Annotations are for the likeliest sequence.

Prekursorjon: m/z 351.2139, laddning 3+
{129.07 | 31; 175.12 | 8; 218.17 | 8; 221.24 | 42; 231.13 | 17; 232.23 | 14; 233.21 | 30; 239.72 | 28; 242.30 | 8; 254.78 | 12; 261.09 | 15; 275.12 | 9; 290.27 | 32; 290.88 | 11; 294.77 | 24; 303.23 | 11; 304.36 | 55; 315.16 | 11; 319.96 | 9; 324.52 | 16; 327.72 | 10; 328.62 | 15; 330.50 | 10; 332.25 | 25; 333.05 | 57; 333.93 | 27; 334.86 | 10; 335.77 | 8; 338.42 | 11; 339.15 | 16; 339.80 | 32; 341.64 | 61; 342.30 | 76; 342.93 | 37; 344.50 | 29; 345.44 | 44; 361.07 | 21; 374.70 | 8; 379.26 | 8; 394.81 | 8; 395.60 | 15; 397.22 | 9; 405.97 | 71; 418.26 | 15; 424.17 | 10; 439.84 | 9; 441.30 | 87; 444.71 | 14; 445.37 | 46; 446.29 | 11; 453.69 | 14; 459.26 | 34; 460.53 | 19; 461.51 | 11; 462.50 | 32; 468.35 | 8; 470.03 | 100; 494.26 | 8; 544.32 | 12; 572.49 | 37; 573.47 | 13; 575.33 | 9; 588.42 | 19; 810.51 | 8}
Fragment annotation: 129.07 -> y1-H2O | 218.17 -> y2 | 242.30 -> b2 | 254.78 -> b4²⁺ | 304.36 -> b5²⁺ | 315.16 -> y3-NH3 | 332.25 -> y3 | 345.44 -> p-H2O³⁺ | 379.26 -> b3 | 405.97 -> y7²⁺ | 445.37 -> y4 | 446.29 -> y4+i | 470.03 -> y8²⁺ | 544.32 -> y5 | 810.51 -> y7
Top hit: IKHEVLNAK - 99%
Monoisotopic mass: 1050.6186 Da; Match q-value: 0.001; Precursor neutral mass: 1050.620 Da; Residues whose order the peaks leave open: A8-K9

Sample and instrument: Organisms in this study: Bathymodiolus thermophilus and Bathymodiolus azoricus. Experimental condition: material: gill tissue. The protease used was trypsin. Fragment masses are of low resolution, good to about 0.5 m/z.